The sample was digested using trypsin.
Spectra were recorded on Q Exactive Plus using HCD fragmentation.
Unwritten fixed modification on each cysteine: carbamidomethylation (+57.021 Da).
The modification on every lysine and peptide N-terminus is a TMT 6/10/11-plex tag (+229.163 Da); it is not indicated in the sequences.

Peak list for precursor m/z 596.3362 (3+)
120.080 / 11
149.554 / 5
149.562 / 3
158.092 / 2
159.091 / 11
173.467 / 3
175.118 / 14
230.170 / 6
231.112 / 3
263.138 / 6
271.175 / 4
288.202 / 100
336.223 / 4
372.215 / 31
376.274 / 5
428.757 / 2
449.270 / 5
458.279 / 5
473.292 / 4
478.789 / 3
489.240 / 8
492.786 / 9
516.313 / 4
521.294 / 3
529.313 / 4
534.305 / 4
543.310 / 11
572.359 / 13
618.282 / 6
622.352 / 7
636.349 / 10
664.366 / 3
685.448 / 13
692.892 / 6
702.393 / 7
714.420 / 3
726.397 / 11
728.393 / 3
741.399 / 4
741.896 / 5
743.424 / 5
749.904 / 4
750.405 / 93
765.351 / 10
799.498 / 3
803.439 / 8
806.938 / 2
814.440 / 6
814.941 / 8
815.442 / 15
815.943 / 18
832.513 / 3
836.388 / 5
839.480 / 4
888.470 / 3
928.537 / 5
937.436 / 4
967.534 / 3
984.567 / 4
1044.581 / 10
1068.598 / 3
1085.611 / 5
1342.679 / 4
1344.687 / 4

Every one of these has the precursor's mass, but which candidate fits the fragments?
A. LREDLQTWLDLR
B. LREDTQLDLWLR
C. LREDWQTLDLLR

The answer is A, LREDLQTWLDLR. Per candidate, the matched b and y ions number 17 for A, 10 for B and 9 for C.

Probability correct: 99%
Ions assigned:
158.092 y1-NH3
159.091 imm. W
175.118 y1
230.170 intact tag
271.175 y2-NH3
288.202 y2
372.215 b4^2
428.757 b5^2
492.786 b6^2
516.313 y4
534.305 b7-H2O^2
543.310 b7^2
636.349 b8^2
692.892 b9^2
702.393 y5
726.397 b4-NH3
741.399 b10-H2O^2
741.896 b10-NH3^2
743.424 b4
750.405 b10^2
803.439 y6
806.938 b11^2
839.480 b5-NH3
967.534 b6-NH3
984.567 b6
1044.581 y8
1085.611 b7